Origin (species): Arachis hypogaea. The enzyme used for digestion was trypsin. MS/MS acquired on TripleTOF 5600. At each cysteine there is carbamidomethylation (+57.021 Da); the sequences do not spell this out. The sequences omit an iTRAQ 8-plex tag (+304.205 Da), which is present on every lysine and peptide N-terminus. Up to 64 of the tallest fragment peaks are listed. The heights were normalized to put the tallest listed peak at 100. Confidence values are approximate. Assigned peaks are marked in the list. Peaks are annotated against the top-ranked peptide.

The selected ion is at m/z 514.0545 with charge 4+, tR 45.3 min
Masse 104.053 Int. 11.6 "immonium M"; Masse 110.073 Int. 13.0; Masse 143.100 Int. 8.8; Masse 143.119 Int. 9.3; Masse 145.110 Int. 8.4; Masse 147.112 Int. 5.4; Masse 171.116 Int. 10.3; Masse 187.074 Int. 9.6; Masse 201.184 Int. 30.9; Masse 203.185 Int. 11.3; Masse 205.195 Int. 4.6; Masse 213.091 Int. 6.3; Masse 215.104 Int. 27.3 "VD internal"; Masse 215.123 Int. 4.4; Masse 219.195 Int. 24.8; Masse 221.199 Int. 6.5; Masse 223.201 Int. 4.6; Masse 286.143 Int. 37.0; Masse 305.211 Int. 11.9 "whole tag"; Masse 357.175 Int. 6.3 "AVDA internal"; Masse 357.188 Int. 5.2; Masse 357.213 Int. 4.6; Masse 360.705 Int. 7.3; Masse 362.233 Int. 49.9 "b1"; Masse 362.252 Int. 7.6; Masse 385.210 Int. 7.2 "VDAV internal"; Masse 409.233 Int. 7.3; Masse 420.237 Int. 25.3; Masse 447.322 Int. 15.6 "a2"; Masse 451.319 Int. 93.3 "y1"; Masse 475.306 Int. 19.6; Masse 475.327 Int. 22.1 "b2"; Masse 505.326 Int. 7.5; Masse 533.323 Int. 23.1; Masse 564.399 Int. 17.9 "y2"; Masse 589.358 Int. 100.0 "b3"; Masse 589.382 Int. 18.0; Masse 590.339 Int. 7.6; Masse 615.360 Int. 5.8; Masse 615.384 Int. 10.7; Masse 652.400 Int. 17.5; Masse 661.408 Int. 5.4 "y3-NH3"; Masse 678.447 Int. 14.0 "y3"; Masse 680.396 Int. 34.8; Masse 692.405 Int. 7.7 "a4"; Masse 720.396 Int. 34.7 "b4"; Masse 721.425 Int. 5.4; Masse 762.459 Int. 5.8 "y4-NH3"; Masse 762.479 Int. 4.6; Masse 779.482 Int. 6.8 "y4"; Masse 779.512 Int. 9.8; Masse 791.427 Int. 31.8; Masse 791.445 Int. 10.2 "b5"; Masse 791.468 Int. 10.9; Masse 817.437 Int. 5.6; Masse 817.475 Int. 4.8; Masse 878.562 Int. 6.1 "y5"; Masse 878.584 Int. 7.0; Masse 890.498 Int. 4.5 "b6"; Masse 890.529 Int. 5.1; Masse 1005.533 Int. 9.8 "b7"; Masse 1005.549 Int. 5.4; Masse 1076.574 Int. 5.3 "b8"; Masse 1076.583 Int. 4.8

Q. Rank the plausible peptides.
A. GINMAVDAVVTNLK
Probability correct: 0.99
Could also be: none